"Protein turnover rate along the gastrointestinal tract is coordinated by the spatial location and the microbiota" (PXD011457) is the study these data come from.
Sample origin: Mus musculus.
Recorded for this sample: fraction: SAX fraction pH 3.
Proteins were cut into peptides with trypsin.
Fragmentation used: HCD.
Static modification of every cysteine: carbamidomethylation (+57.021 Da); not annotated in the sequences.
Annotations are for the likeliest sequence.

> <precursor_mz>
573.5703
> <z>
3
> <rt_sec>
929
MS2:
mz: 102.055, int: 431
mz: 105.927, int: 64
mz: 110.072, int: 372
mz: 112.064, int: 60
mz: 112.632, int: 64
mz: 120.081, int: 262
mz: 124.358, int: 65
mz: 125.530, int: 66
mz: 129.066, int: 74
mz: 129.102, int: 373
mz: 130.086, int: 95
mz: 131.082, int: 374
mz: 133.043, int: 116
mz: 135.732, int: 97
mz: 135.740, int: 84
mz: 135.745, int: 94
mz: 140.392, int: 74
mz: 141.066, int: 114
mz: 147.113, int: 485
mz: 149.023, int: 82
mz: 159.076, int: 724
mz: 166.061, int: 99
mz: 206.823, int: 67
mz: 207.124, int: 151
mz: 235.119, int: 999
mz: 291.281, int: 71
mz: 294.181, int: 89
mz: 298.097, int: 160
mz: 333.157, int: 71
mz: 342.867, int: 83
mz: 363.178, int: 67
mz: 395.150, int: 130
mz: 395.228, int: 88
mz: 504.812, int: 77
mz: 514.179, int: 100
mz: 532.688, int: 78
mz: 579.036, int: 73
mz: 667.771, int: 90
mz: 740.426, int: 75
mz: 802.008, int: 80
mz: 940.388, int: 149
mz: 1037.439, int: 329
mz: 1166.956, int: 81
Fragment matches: 235.119 is PH internal | 159.076 is b2 | 147.113 is y1 | 102.055 is Imm-E | 131.082 is a2 | 129.102 is y1-18 | 110.072 is Imm-H | 1037.439 is y9 | 120.081 is Imm-F | 298.097 is HC internal | 207.124 is PH-28 internal | 940.388 is y8 | 395.150 is PHC internal | 133.043 is Imm-C(cam) | 141.066 is b2-18 | 514.179 is PGDED internal | 130.086 is y1-17 | 667.771 is y11^2+ | 294.181 is y2 | 395.228 is y3
First choice: TGEPHCPGDEDETFK
Estimated probability: 99%
Elemental formula: C71H103N19O29S
Precursor error: +0.1 ppm
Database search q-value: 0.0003
Source protein: Carboxypeptidase D (Cpd, O89001)
Location: 303-317
Observed mass: 1717.689 Da
Residues the ladder does not order: T1-G2, E3-P4, H5-C6, G8-E12